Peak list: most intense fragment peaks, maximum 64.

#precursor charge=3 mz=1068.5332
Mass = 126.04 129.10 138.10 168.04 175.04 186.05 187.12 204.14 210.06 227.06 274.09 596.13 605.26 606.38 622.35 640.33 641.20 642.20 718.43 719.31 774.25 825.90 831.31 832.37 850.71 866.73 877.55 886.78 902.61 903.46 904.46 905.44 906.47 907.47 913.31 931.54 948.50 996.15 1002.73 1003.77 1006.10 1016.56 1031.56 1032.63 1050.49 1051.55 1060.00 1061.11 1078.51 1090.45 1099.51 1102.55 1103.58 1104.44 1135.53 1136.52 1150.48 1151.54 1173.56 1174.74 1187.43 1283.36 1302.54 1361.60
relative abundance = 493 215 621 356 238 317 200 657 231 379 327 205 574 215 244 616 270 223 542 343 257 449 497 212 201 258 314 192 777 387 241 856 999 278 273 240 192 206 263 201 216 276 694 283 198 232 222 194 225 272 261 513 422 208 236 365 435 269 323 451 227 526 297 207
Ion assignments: 175.04: y(1), 274.09: y(2), 605.26: y(5), 606.38: y(5) isotope, 622.35: b(6)-H2O, 640.33: b(6), 641.20: b(6) isotope, 718.43: y(6), 774.25: b(16)²⁺, 831.31: y(7), 832.37: y(7) isotope, 886.78: b(18)²⁺, 902.61: y(8), 903.46: y(8) isotope, 905.44: b(9), 1031.56: y(9), 1032.63: y(9) isotope, 1051.55: b(21)²⁺, 1078.51: b(22)-NH3²⁺ or b(22)-H2O²⁺, 1102.55: y(10), 1103.58: y(10) isotope, 1150.48: y(22)²⁺, 1173.56: y(11), 1187.43: b(24)²⁺, 1302.54: y(12), 1361.60: b(14) or y(27)²⁺
Putative IDs:
1. LDRPASPPAPSGSQQGPEEEAAEALLTETVR (99%)
Formula: C135H219N39O51
Precursor mass error: +1.1 ppm
Explained intensity: 46%
Bond coverage: 14 of 30
Species: Homo sapiens
Observed mass: 3202.578 Da

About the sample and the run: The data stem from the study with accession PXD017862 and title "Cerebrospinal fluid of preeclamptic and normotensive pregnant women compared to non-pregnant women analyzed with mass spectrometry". The sample analysed here came from Homo sapiens. Recorded for this sample: material: cerebrospinal fluid. Proteins were subjected to digestion with trypsin. MS2 spectra: HCD, acquired on Orbitrap Fusion Lumos. Low-resolution MS/MS; allow 0.5 m/z on fragment masses.